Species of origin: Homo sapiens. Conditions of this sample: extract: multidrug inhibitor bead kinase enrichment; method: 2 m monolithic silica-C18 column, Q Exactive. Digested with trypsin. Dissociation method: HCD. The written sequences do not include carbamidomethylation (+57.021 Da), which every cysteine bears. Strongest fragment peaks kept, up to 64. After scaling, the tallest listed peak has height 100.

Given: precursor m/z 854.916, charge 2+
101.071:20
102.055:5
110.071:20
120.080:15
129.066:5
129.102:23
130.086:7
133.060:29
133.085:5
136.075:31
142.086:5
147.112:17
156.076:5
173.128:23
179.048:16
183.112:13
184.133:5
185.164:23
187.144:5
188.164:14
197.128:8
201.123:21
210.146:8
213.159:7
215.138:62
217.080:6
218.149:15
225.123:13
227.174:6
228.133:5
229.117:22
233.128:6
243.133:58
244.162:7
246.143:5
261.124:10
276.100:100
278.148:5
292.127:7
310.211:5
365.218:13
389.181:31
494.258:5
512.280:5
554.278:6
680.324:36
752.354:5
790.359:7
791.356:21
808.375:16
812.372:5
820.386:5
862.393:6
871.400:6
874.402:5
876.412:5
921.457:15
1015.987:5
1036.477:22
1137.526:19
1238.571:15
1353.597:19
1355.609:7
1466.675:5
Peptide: Q[Deamidated]LLDTTDIQGEEFAK, probability 99%
Elemental formula: C74H117N17O29
Intensity explained: 52%
Backbone bonds with an ion: 12 of 14
From protein: Receptor-interacting serine/threonine-protein kinase 2 (RIPK2, O43353)
Residues: 489-503
Observed mass: 1707.817 Da
Identified fragments: y1 = 147.112, y2 = 218.149, y3 = 365.218, y4 = 494.258, y6 = 680.324, y7 = 808.375, y8 = 921.457, y9 = 1036.477, y10 = 1137.526, y11 = 1238.571, y12 = 1353.597, y13 = 1466.675, b2 = 243.133, y1-H2O = 129.102, y1-NH3 = 130.086, y2-NH3 = 201.123, y7-H2O = 790.359, y7-NH3 = 791.356, b2-H2O = 225.123, b5-H2O = 554.278, a1 = 102.055, a2 = 215.138, int. DT = 217.080, int. LL = 227.174, int. LD = 229.117, Imm-Q = 101.071, Imm-F = 120.080